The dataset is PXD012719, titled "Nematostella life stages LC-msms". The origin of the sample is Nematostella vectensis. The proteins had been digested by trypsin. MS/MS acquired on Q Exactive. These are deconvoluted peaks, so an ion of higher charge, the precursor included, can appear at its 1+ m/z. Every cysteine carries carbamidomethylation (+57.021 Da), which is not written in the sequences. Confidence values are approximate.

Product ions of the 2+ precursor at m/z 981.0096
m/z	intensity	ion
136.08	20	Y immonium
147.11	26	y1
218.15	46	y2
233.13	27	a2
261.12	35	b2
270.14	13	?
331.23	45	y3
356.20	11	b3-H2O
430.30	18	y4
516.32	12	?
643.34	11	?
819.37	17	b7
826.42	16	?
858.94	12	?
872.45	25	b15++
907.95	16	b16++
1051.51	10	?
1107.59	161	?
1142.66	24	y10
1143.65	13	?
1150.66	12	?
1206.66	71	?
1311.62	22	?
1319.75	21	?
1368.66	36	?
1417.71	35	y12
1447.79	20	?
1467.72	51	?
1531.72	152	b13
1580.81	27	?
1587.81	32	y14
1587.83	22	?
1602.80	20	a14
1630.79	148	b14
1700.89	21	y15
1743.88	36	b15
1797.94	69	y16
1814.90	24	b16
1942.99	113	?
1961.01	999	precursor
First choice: YPLGLCDAIRNEEVLAK
P(correct): 99%
Molecular formula: C86H141N23O27S
Monoisotopic mass: 1960.0088 Da
Backbone bonds with an ion: 9 of 16
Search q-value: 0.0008
Measured neutral mass: 1960.005 Da
Cleavage: one end was not made by the enzyme